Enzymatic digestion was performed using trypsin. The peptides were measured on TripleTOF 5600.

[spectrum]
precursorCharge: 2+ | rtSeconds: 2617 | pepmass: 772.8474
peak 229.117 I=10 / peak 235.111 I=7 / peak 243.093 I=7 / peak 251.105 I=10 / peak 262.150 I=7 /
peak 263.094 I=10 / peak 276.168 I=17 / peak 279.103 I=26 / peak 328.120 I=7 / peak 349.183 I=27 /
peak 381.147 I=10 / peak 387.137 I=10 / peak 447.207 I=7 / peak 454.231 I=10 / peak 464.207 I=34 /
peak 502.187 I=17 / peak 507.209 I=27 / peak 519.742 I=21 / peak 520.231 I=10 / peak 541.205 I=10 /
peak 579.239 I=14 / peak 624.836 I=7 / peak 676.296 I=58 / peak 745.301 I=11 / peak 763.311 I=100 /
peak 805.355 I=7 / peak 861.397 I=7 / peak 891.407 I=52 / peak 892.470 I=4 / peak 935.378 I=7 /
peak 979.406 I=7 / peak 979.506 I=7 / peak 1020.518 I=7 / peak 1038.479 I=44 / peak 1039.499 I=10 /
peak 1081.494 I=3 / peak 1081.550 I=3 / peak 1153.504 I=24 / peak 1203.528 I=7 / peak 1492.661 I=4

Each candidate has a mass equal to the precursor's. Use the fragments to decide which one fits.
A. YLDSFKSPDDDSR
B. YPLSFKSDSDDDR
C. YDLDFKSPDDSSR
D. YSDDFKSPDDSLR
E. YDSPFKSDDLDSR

Select C (YDLDFKSPDDSSR).

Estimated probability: 99%
Annotated peaks: 229.117: int(DL); 251.105: a2; 262.150: y2; 276.168: int(FK); 279.103: b2; 349.183: y3; 464.207: y4; 507.209: b4; 519.742: y9(2+); 579.239: y5; 676.296: y6; 745.301: y7-18; 763.311: y7; 891.407: y8; 1038.479: y9; 1081.494: b9; 1153.504: y10